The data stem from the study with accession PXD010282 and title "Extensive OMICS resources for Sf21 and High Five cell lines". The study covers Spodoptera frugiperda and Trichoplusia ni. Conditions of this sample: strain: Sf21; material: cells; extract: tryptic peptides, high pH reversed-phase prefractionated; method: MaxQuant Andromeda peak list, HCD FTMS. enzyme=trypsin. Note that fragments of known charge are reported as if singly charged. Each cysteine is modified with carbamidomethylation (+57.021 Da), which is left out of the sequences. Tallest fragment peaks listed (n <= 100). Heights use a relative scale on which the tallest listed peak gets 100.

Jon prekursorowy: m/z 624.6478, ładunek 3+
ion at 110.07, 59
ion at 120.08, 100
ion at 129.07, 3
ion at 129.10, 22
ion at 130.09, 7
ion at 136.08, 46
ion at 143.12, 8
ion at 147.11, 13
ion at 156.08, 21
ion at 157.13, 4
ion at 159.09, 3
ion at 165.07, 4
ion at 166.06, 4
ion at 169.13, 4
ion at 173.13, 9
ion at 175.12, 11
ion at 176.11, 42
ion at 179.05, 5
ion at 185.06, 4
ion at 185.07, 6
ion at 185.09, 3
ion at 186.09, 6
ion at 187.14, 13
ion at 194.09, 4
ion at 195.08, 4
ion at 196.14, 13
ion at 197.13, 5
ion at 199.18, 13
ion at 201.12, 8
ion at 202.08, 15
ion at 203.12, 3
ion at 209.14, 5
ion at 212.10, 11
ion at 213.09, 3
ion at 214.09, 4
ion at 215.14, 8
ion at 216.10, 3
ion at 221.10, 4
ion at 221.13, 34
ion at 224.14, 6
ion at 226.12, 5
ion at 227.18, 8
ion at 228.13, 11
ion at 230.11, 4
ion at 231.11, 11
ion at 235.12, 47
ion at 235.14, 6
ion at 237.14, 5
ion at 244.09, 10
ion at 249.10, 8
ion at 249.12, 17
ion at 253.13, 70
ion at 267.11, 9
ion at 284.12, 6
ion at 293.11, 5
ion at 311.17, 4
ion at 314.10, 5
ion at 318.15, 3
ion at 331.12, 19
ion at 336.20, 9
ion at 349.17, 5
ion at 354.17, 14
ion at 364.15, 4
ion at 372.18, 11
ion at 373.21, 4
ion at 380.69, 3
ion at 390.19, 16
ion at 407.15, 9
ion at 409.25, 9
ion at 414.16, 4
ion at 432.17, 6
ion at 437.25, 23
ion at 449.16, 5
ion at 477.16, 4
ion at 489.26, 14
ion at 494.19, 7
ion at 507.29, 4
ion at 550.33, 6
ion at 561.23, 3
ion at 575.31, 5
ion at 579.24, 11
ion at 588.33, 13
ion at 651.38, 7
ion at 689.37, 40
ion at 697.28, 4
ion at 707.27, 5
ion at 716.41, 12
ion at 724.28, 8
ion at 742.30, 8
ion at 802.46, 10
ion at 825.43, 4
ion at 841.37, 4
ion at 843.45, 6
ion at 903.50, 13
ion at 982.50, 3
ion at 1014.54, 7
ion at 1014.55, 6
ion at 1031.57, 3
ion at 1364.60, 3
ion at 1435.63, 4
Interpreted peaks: y1 +H at 156.08, y2 +P at 253.13, y3 +H at 390.19, y4 +V at 489.26, y5 +V at 588.33, y6 +T at 689.37, y7 +L at 802.46, y8 +T at 903.50, y9 +Q at 1031.57, b2 +FT at 249.12, b5 +SNE at 579.24, b6 +Y at 742.30, b7 +V at 841.37, y2-H2O at 235.12, y3-H2O at 372.18, y9-NH3 at 1014.54, y9-H2O^2 at 507.29, b2-H2O at 231.11, b3-H2O at 318.15, b5-H2O at 561.23, a2 at 221.13, TV-CO internal at 173.13, TL-CO internal at 187.14, TL-H2O internal at 197.13, TV internal at 201.12, SN internal at 202.08, VH-CO internal at 209.14, QT-H2O internal at 212.10, TL internal at 215.14, NE-CO internal at 216.10, VQ internal at 228.13, QT internal at 230.11, VH internal at 237.14, NE internal at 244.09, SNE internal at 331.12, VVH internal at 336.20, NEY internal at 407.15, TSNE internal at 432.17, TVVH internal at 437.25, SNEY internal at 494.19, imm H at 110.07, imm F at 120.08, imm Y at 136.08
Ranking:
- FTSNEYVQTLTVVHPH | almost certain
Chemical formula: C85H126N22O26
Error: +0.1 ppm
Matched intensity: 66%
Neutral mass: 1870.922 Da
Cleavage: one end was not made by the enzyme
Stretches of unproven order: F1-T2, S3-E5